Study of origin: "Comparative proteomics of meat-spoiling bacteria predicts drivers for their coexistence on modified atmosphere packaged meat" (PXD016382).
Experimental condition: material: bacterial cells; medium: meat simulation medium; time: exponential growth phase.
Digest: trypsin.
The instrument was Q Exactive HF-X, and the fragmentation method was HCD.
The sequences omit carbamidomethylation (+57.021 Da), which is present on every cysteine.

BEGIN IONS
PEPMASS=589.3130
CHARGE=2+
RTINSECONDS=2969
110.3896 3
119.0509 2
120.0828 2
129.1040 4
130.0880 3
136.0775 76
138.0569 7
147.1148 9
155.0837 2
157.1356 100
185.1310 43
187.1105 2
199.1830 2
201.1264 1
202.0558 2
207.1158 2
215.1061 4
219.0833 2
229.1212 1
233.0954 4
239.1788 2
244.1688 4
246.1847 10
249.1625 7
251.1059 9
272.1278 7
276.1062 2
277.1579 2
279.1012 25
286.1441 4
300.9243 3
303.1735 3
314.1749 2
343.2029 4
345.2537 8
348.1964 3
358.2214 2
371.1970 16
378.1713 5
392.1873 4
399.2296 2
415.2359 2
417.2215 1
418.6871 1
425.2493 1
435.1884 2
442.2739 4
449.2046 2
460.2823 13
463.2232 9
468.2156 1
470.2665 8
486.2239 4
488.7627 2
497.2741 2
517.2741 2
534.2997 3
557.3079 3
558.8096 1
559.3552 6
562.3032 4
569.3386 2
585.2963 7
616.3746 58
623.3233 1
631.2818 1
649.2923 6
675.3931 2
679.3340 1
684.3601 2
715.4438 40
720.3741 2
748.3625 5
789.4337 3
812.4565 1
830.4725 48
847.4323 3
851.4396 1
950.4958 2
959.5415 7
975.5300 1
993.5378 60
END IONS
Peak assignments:
- Imm-F, 120.0828
- y1-H2O, 129.1040
- y1-NH3, 130.0880
- y1, 147.1148
- b2-CH4SO, 155.0837
- b2, 219.0833
- y2, 244.1688
- b3, 276.1062
- y4, 415.2359
- y5, 562.3032
- y6, 675.3931
- y7, 789.4337
- y9, 959.5415
Ranked matches:
- AM[+15.9949]GLNLFGNPK: 90%
Modified residues: oxidation on M2
Precursor error: +13.0 ppm
Share of listed intensity explained: 6%
Bonds covered: 8 of 10
Protein: Alanine--glyoxylate aminotransferase family protein (RAK27_04655, A0AAW9JQS2)
Observed mass: 1176.611 Da